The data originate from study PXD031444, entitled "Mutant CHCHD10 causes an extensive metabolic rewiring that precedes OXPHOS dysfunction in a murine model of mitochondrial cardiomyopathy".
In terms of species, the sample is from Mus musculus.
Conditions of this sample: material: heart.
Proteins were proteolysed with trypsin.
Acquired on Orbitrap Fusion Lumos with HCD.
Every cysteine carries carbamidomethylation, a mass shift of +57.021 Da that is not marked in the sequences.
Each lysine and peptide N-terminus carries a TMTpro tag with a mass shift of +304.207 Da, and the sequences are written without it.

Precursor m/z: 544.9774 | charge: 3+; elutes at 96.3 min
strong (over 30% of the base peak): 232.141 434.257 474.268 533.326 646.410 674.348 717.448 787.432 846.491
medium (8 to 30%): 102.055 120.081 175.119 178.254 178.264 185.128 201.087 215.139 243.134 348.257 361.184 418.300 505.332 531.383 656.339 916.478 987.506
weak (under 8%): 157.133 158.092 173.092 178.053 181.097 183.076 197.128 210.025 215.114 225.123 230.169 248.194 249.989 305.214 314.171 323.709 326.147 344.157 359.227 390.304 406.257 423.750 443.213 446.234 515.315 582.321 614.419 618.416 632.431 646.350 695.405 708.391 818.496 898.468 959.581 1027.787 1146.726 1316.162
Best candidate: EVLAELEALEGR (99%)
Mods: only the fixed ones | Formula: C65[13C]7H122N16[15N]2O24 | Error: +3.0 ppm | Explained intensity: 81% | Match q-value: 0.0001
Explained peaks: b2 533.326 | b5 846.491 | b3 646.410 | b4 717.448 | y6 674.348 | b1 434.257 | y2 232.141 | y7 787.432 | y4 474.268 | internal-AE 201.087 | y3 361.184 | Imm-E 102.055 | internal-EL-CO 215.139 | internal-EL 243.134 | y6-H2O 656.339 | y8 916.478 | y9 987.506 | y1 175.119 | internal-LA 185.128 | a2 505.332 | internal-LAE 314.171 | y1-NH3 158.092 | a5 818.496 | y8-H2O 898.468 | internal-AE-CO 173.092 | internal-LA-CO 157.133 | y3-NH3 344.157 | y2-NH3 215.114 | cleaved tag 305.214 | b6 959.581 | internal-AELE 443.213 | b2-H2O 515.315 | a3 618.416 | y3++ 181.097 | internal-EL-H2O 225.123 | internal-AE-H2O 183.076